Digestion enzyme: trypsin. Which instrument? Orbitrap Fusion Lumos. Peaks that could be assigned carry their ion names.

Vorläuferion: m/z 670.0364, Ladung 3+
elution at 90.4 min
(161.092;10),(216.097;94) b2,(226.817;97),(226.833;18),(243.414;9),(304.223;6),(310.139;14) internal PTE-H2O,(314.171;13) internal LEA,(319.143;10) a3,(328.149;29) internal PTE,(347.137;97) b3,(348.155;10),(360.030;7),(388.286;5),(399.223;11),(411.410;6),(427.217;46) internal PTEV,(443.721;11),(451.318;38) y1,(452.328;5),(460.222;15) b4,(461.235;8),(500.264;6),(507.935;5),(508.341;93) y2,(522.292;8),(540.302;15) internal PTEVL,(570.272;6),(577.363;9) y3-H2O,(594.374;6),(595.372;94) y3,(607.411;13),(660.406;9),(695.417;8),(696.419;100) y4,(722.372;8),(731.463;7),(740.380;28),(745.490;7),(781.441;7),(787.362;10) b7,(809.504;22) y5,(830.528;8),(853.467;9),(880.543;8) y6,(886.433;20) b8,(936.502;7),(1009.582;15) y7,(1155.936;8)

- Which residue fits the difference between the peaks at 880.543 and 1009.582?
  gap=129.039; residue=glutamate (E); residue mass=129.043

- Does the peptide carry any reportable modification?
  Yes, the peptide bears a TMTpro tag on K16.

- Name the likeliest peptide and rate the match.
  {"TNMIPTEVLEAITSGK(tmtpro)": "99%"}

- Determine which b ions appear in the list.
  b2, b3, b4, b7 and b8.

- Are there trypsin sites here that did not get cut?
  Count: 0.

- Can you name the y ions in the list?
  y1, y2, y3, y4, y5, y6 and y7.

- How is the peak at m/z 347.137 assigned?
  It is b3 at m/z 347.137: the first 3 residues (TNM), charge 1+.